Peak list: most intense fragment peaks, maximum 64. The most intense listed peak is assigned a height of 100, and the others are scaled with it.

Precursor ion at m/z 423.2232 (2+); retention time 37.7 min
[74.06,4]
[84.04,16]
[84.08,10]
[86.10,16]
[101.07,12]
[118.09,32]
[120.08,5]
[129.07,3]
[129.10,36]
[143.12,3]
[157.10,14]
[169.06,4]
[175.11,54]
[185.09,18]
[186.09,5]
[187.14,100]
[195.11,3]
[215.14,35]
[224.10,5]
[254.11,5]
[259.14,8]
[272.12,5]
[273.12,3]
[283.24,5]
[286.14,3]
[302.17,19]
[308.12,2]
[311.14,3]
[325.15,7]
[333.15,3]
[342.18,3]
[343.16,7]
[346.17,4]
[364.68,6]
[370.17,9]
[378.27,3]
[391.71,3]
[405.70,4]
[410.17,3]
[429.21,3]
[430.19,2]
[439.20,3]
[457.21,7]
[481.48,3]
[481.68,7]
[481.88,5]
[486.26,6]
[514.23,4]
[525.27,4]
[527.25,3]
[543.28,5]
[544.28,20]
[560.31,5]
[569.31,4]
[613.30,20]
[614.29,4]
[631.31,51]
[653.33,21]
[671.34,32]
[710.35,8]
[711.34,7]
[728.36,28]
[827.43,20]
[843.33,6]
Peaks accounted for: 118.09 y1, 175.11 y2, 544.28 y6, 631.31 y7, 215.14 b2, 302.17 b3, 486.26 b5, 543.28 b6, 671.34 b7, 728.36 b8, 157.10 y2-H2O, 286.14 y3-NH3, 342.18 y4-H2O, 343.16 y4-NH3, 429.21 y5-H2O, 430.19 y5-NH3, 527.25 y6-NH3, 613.30 y7-H2O, 525.27 b6-H2O, 653.33 b7-H2O, 710.35 b8-H2O, 711.34 b8-NH3, 74.06 a1, 187.14 a2, 185.09 SP internal, 186.09 GQ internal, 254.11 SPS-H2O internal, 272.12 SPS internal, 273.12 SGQ internal, 370.17 PSGQ internal, 84.04 Imm-Q-NH3, 86.10 Imm-L/I, 101.07 Imm-Q
Ranked matches:
  TISPSGQGV: 99%
PTMs: none | Formula: C35H60N10O14 | Theoretical neutral mass: 844.4290 Da | Precursor mass error: +3.3 ppm | Explained intensity: 75% | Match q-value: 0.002 | Source protein: 40-kDa huntingtin-associated protein (F8A1, P23610) | Species: Homo sapiens

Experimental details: The biological material was derived from Homo sapiens. The study characterises the HLA class I immunopeptidome of an Ewing sarcoma cell line expressing HLA-A*02:01 to find presented epitopes of the tumour-associated antigen LOXHD1. Cells were analysed before and after interferon gamma exposure, and the eluted peptides were fractionated into pools before LC-MS. Sample conditions: run type: fraction series; strain: SK-N-MC expressing HLA-A*02:01; material: cells; health: Ewing sarcoma; treatment: untreated; extract: HLA class I peptides (bb7.2 immunoprecipitation); fraction: 10. A protease was not used on the sample before the peptides were measured. Instrument | Orbitrap Fusion.